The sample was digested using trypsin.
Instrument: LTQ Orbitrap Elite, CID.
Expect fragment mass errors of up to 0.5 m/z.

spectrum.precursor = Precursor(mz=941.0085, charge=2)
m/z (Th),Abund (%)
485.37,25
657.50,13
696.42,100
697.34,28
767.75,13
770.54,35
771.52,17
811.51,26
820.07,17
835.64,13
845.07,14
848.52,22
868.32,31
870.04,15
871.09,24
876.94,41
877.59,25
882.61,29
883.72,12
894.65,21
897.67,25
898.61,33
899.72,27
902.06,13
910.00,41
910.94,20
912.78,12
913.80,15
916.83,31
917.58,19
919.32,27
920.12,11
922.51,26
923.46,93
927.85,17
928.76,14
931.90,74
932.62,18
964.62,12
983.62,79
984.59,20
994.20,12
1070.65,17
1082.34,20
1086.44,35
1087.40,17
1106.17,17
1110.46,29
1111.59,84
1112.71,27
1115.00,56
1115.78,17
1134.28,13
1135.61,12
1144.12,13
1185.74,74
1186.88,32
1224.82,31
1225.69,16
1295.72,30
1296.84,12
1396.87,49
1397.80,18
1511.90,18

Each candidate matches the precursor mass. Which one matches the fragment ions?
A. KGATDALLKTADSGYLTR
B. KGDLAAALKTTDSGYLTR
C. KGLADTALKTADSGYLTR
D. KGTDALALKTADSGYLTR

Candidate C. Count of matched b and y ions: 13 for A, 10 for B, 17 for C and 14 for D.

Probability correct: 99%
Identified fragments:
- 485.37: b5
- 657.50: b7
- 696.42: y6
- 697.34: y6 isotope
- 770.54: b8
- 771.52: b8 isotope
- 811.51: y7
- 848.52: y16++
- 876.94: y17++
- 882.61: y8
- 883.72: y8 isotope
- 898.61: b9
- 931.90: prec-H2O++
- 983.62: y9
- 984.59: y9 isotope
- 1070.65: b11
- 1111.59: y10
- 1112.71: y10 isotope
- 1185.74: b12
- 1186.88: b12 isotope
- 1224.82: y11
- 1225.69: y11 isotope
- 1295.72: y12
- 1296.84: y12 isotope
- 1396.87: y13
- 1397.80: y13 isotope
- 1511.90: y14